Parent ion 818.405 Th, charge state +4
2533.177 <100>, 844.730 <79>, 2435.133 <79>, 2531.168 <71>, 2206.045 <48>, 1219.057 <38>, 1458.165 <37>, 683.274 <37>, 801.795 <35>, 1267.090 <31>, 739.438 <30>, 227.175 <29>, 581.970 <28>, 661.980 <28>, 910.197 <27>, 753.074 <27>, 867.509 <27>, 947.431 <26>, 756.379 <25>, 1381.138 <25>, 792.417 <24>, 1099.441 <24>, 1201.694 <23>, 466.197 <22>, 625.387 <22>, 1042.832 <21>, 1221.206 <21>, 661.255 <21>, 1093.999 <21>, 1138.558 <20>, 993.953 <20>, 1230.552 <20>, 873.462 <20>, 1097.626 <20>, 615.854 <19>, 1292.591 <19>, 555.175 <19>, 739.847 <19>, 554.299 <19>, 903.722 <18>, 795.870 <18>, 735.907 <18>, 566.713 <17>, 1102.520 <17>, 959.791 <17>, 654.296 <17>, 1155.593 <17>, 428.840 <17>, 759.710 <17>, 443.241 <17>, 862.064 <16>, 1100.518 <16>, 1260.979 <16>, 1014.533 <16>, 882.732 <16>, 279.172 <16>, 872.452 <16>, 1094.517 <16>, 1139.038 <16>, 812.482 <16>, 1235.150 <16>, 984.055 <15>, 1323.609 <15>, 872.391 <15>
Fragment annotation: y4 554.299, y6 +MA 756.379, y14²⁺ 872.452, y14³⁺ 581.970, y18²⁺ 1102.520, y20 +C(+57.02)A 2435.133, y21³⁺ +P 844.730, y22³⁺ +N 882.732, y23²⁺ +D 1381.138, b6 625.387, b7 +N 739.438, b23²⁺ 1323.609, y18-NH3²⁺ 1093.999
Likeliest peptide: ALVLLDNPC(+57.02)ADETDYRQEALVQMAHLER
Confidence: 90%
Modifications: carbamidomethylation on C9 | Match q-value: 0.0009 | From protein: Leucine-rich repeat-containing protein 23 (Lrrc23, O35125) | Position in protein: 271-298 | Taxon: Mus musculus | Residues whose order the peaks leave open: A1-L5, C9-A10, D11-D14, Y15-Q22, H25-R28

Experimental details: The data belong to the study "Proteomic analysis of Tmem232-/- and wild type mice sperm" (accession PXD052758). The sample is from Mus musculus. The peptides come from proteins digested with trypsin. Mass spectrometer used: timsTOF Pro. Note that fragments of known charge are reported as if singly charged.